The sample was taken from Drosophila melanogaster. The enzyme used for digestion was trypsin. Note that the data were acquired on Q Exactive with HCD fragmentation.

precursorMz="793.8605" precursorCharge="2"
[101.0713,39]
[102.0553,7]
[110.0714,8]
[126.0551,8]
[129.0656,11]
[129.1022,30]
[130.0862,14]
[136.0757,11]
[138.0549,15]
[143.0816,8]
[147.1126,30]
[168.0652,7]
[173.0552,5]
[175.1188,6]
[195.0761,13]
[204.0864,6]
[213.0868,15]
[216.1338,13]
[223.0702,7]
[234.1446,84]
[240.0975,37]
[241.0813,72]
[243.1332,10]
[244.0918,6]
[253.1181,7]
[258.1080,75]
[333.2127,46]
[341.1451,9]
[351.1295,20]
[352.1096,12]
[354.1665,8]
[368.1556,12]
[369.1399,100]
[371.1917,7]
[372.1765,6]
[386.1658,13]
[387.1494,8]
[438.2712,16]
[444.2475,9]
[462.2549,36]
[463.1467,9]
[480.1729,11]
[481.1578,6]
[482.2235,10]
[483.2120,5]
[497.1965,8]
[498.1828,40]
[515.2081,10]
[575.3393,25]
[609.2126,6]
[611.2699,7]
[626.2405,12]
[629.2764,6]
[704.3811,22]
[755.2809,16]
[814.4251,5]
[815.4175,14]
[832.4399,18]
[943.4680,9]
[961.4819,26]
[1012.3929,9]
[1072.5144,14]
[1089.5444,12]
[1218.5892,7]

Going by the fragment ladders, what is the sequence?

The 2+ precursor at m/z 793.8605 corresponds to a neutral mass of 1585.706 Da.

y-ion series, C-terminus onward, starting at 19.018 (water plus a proton):
y1 147.1126: +128.0948 = K
y2 234.1446: +87.0320 = S
y3 333.2127: +99.0681 = V
y4 462.2549: +129.0422 = E
y5 575.3393: +113.0844 = L/I
y6 704.3811: +129.0418 = E
y7 832.4399: +128.0588 = Q
y8 961.4819: +129.0420 = E
y9 1089.5444: +128.0625 = Q
y10 1218.5892: +129.0448 = E
Remaining mass between the last y ion and MH+: 368.12 = residues left unassigned

Starting from a proton (1.007), the b series reads from the N-terminus:
b2 241.0813: +240.0740 = possibly C + H (order not shown)
b3 369.1399: +128.0586 = Q
b4 498.1828: +129.0429 = E
b5 626.2405: +128.0577 = Q
b6 755.2809: +129.0404 = E
b8 1012.3929: +257.1120 = possibly A + W, or E + Q (order not shown)

That gives (240.0740 Da)QEQEQELEVSK; these steps do not settle the rest. Any L could be I.

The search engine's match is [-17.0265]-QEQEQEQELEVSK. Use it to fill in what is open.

- [-17.0265]-QE: calculated 240.075, observed 240.0740
Whole peptide: calculated 1585.711 Da, measured 1585.706.

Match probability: 99%
Peaks accounted for: 101.0713 = imm Q; 102.0553 = imm E; 129.1022 = y1-H2O; 130.0862 = y1-NH3; 147.1126 = y1; 213.0868 = a2; 216.1338 = y2-H2O; 223.0702 = b2-H2O; 234.1446 = y2; 240.0975 = int(EQ-H2O); 241.0813 = b2; 243.1332 = int(EL); 258.1080 = int(EQ); 333.2127 = y3; 341.1451 = a3; 351.1295 = b3-H2O; 352.1096 = b3-NH3; 354.1665 = int(ELE-H2O); 368.1556 = int(QEQ-H2O); 369.1399 = b3; 371.1917 = int(QEL); 372.1765 = int(ELE); 386.1658 = int(QEQ); 387.1494 = int(EQE); 444.2475 = y4-H2O; 462.2549 = y4; 480.1729 = b4-H2O; 481.1578 = b4-NH3; 498.1828 = b4; 515.2081 = int(EQEQ); 575.3393 = y5; 609.2126 = b5-NH3; 626.2405 = b5; 704.3811 = y6; 755.2809 = b6; 814.4251 = y7-H2O; 815.4175 = y7-NH3; 832.4399 = y7; 943.4680 = y8-H2O; 961.4819 = y8; 1012.3929 = b8; 1072.5144 = y9-NH3; 1089.5444 = y9; 1218.5892 = y10